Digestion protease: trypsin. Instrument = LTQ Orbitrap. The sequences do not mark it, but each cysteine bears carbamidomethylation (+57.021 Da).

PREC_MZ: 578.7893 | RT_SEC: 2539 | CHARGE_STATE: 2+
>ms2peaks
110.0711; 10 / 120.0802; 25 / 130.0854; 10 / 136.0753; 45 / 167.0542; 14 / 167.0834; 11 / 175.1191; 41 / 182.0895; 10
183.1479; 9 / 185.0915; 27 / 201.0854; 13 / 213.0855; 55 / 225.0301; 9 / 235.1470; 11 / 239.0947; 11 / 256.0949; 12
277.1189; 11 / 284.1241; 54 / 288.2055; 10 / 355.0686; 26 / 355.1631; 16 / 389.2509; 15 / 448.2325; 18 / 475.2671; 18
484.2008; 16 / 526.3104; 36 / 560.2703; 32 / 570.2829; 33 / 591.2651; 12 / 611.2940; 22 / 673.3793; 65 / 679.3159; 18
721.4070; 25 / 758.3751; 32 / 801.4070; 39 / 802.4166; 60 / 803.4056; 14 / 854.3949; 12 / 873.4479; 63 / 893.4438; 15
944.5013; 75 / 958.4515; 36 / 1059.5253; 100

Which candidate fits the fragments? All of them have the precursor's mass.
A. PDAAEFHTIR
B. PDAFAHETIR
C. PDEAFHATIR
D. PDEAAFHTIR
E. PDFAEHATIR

Option A, PDAAEFHTIR.

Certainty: confident
Identified fragments: 175.12: y(1), 288.21: y(2), 389.25: y(3), 526.31: y(4), 673.38: y(5), 802.42: y(6), 873.45: y(7), 944.50: y(8), 1059.53: y(9), 213.09: b(2), 284.12: b(3), 355.16: b(4), 484.20: b(5), 185.09: a(2), 570.28: precursor-NH3++, 201.09: internal AE, 277.12: internal EF, 110.07: Imm-H, 120.08: Imm-F